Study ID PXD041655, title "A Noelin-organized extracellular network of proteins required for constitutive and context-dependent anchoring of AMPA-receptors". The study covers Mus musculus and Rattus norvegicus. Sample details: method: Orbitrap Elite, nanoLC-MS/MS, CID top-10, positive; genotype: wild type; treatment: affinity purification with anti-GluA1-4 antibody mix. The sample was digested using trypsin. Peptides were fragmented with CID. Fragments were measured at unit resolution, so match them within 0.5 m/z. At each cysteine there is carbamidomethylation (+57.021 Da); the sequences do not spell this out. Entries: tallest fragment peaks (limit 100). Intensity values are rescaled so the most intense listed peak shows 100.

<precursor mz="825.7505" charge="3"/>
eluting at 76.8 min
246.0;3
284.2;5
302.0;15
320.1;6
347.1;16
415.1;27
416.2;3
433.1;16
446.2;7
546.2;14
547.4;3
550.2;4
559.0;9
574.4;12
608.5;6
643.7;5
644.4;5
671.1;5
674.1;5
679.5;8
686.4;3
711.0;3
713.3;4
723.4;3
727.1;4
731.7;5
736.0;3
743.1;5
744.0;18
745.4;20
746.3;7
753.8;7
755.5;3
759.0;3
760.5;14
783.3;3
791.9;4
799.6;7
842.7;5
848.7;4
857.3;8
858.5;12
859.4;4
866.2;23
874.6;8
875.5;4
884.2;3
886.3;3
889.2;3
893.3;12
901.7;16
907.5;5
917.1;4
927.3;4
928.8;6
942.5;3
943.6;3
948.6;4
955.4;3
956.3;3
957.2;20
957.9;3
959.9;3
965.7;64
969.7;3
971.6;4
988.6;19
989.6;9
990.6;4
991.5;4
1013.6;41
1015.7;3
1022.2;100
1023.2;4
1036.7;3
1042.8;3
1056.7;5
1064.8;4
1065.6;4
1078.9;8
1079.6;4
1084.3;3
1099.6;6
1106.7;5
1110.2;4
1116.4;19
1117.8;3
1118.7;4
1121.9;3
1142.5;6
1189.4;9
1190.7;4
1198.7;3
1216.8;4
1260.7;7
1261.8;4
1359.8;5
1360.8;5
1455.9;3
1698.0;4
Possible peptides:
* [+27.9949]-GFSILQAIMEAAVQNNWQVTAR	moderate
* GFS[+27.9949]ILQAIMEAAVQNNWQVTAR	very weak
Source protein: Glutamate receptor 3 (Gria3, Q9Z2W9); Residues: 164-185; Organism: Mus musculus; Measured neutral mass: 2474.230 Da
Annotation (top candidate): 246.0 = y2; 347.1 = y3; 446.2 = y4; 574.4 = y5; 760.5 = y6; 874.6 = y7; 988.6 = y8; 1116.4 = y9; 559.0 = y9^2; 679.5 = y12^2; 744.0 = y13^2; 866.2 = y15^2; 901.7 = y16^2; 965.7 = y17^2; 1022.2 = y18^2; 320.1 = b3; 433.1 = b4; 546.2 = b5; 745.4 = b7; 1118.7 = b10; 1189.4 = b11; 1260.7 = b12; 1359.8 = b13; 893.3 = y16-NH3^2; 302.0 = b3-H2O; 415.1 = b4-H2O; 858.5 = b8 or b16^2; 416.2 = b4-H2O 13C; 547.4 = b5 13C; 746.3 = b7 13C; 875.5 = y7 13C; 1261.8 = b12 13C; 1360.8 = b13 13C